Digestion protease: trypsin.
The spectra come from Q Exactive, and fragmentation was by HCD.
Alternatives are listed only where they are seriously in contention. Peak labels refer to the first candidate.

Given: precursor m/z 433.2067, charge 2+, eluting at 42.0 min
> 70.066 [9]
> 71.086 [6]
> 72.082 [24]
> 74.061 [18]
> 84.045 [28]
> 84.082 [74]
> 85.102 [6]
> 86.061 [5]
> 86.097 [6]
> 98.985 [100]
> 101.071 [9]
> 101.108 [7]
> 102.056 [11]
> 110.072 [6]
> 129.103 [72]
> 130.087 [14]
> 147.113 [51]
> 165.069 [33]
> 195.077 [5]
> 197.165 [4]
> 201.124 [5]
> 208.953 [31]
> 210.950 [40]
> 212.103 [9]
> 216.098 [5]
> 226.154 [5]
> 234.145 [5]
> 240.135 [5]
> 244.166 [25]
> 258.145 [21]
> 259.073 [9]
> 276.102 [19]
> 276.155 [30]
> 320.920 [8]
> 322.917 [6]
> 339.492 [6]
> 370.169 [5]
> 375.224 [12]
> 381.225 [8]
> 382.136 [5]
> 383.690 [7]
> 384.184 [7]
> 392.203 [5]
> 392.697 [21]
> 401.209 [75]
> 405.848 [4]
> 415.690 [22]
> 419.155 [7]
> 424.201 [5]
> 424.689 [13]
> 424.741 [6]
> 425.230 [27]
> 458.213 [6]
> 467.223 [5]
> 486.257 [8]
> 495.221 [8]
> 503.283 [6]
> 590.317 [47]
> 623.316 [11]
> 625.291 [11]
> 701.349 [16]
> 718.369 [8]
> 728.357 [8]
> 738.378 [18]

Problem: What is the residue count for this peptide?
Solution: 7 amino acid residues.

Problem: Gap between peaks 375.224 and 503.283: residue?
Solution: Gap: 128.059 | Match: glutamine (Q) | Residue mass: 128.059

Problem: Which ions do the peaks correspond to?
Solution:
147.113  y1
276.155  y2
375.224  y3
503.283  y4
590.317  y5
718.369  y6
276.102  b2
129.103  y1-18
130.087  y1-17
258.145  y2-18
486.257  y4-17
701.349  y6-17
212.103  b2-64
259.073  b2-17
401.209  p-64(2+)
424.201  p-18(2+)
424.689  p-17(2+)
72.082  immonium V
84.045  immonium E-18
84.082  immonium K-17
101.071  immonium Q
101.108  immonium K
102.056  immonium E

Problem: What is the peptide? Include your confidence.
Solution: M[Oxidation]QSQVEK
Confidence in the match: 99%
Looks chimeric with: KLEDHPK, 2+, precursor 433.74. Ions: y2 244.166, y3 381.225, b5 623.316, y5 625.291, y6 738.378